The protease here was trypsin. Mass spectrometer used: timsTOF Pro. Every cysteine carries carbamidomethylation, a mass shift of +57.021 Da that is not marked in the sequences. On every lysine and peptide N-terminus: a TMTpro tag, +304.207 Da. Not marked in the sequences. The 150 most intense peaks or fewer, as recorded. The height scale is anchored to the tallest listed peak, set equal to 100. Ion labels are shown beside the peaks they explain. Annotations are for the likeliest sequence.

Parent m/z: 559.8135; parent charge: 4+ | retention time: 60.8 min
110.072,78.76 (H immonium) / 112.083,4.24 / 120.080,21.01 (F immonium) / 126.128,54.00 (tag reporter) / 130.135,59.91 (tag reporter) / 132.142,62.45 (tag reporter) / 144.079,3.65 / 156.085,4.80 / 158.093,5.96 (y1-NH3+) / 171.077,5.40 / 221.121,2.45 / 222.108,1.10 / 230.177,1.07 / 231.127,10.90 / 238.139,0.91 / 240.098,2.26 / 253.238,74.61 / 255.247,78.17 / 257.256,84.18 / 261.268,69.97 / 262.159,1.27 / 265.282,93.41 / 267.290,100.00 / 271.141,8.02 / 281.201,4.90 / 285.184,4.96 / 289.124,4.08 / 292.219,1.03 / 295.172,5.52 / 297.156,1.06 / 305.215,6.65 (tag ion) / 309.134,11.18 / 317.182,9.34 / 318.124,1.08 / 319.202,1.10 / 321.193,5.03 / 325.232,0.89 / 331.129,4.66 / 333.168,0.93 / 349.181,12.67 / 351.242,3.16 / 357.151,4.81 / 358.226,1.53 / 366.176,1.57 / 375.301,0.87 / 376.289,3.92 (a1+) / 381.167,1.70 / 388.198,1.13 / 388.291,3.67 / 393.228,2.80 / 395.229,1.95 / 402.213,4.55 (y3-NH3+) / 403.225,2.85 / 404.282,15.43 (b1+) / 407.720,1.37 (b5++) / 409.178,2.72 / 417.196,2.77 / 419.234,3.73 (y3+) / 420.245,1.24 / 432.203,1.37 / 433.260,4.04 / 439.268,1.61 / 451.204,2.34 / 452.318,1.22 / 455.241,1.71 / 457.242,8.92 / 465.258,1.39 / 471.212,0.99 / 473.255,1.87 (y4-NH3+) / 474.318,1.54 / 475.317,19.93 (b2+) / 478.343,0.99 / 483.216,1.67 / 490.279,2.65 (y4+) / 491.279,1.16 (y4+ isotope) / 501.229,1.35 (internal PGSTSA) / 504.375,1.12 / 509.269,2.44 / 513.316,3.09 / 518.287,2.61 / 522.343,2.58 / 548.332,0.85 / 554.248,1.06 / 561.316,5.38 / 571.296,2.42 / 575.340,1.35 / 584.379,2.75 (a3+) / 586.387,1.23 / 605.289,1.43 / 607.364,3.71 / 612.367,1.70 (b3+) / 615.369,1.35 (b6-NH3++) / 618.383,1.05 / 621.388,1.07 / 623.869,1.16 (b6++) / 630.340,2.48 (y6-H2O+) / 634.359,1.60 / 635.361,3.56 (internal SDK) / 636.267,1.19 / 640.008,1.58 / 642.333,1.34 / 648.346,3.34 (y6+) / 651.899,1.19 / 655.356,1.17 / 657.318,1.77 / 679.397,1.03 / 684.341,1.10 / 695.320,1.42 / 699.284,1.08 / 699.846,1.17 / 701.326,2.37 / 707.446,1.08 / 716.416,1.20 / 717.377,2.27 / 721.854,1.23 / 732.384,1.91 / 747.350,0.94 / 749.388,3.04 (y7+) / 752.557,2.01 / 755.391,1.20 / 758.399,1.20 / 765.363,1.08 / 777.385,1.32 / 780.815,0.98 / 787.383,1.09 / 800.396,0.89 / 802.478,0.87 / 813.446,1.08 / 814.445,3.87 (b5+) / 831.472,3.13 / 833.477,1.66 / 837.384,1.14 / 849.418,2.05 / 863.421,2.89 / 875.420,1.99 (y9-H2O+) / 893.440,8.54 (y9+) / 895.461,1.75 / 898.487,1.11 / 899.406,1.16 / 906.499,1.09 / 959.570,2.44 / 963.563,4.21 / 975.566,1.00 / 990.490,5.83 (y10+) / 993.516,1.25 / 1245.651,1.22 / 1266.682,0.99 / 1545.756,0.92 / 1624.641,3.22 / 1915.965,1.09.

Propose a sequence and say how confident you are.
{"VAHSDKPGSTSAAPFR": "very strong"}

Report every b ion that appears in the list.
b1, b2, b3, b5 and b6.